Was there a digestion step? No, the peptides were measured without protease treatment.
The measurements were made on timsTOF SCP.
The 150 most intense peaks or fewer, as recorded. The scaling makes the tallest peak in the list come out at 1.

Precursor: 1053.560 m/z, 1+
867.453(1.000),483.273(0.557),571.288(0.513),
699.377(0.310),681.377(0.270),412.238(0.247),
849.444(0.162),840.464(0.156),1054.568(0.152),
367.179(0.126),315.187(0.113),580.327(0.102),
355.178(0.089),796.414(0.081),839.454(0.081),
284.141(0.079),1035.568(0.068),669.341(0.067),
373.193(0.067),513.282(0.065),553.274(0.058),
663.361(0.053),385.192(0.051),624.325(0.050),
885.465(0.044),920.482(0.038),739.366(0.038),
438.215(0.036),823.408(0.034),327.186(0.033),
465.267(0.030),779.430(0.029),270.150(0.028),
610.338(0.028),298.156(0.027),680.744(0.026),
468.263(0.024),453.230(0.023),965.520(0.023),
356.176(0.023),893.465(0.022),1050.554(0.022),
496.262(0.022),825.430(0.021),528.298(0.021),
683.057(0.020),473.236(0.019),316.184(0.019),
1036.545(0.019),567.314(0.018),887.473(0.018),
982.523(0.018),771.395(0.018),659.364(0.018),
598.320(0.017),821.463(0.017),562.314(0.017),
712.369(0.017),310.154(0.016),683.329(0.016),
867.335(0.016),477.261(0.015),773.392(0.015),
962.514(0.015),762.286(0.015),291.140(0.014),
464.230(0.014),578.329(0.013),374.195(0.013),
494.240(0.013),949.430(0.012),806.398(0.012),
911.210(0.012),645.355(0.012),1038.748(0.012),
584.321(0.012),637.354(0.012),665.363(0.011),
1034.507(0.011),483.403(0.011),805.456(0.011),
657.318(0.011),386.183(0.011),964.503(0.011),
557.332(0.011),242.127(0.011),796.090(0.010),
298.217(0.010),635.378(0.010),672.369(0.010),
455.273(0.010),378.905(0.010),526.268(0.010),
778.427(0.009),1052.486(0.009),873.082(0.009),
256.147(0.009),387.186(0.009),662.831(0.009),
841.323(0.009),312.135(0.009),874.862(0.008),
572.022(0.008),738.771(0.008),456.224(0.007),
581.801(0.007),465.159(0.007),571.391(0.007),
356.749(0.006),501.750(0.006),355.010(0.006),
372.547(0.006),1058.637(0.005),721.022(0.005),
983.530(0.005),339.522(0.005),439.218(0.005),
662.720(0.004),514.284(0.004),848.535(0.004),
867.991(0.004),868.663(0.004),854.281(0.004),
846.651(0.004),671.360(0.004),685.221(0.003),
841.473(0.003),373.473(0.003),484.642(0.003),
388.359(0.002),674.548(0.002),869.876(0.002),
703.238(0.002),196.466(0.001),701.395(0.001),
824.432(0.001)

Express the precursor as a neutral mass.
1052.553 Da [(m/z − 1.00728) × 1].

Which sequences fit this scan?
APWKPTWPA [confident, 99%]

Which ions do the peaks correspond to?
867.453 → b7
483.273 → b4
571.288 → y5
699.377 → y6
681.377 → b6
412.238 → internal PWK
849.444 → b7-H2O
367.179 → internal PTW-H2O
315.187 → internal WK
580.327 → b5
355.178 → b3
796.414 → internal PWKPTW
839.454 → a7
284.141 → internal PW
373.193 → y3
513.282 → internal WKPT
553.274 → y5-H2O
663.361 → b6-H2O
385.192 → internal PTW
885.465 → y7
327.186 → a3
465.267 → b4-H2O
610.338 → internal PWKPT
356.176 → b3 M+1
1036.545 → parent-NH3
982.523 → y8
562.314 → b5-H2O
374.195 → y3 M+1
964.503 → b8
455.273 → a4
256.147 → internal PW-CO
456.224 → y4-H2O
983.530 → y8 M+1
514.284 → internal WKPT M+1

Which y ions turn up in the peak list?
y3, y5, y6, y7 and y8.